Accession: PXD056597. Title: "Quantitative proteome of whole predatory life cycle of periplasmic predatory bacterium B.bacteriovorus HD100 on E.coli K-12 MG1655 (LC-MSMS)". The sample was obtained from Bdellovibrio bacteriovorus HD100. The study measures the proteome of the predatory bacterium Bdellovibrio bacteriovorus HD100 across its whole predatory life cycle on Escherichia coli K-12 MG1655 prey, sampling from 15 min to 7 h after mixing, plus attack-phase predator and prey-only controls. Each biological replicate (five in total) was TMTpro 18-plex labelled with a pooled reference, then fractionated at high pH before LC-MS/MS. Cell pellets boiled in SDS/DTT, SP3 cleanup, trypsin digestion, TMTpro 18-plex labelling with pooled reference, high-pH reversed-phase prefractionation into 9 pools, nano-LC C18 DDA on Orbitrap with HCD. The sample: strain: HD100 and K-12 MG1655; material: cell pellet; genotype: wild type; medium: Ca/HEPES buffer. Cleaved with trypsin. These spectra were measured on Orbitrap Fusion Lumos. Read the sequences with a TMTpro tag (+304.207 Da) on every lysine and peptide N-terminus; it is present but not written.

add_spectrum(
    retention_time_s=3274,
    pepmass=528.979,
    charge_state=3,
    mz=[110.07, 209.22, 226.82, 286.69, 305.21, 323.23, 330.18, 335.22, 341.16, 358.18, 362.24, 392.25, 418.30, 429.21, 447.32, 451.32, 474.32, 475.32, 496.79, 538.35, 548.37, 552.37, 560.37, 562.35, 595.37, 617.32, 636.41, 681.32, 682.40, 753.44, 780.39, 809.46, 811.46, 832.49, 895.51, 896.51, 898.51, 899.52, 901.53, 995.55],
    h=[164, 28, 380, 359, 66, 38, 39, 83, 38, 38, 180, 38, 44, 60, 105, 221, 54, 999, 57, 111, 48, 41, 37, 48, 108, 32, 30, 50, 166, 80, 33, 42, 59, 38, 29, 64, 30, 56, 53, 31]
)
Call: GIPPYASGSK (confidence 0.99)
PTMs: only the fixed ones
Formula: C60[13C]14H119N13[15N]4O20
Intensity explained: 53%
From protein: Lipoprotein (Bd1205, Q6MNN9)
Protein positions: 118-127
Order not shown by the fragments: P3-Y5
Marked peaks: b2 475.32, y1 451.32, b1 362.24, y4 682.40, y2 538.35, y3 595.37, a2 447.32, y5 753.44, tag ion 305.21, PPYA internal 429.21, PPY internal 358.18, b5 832.49, y7-H2O 995.55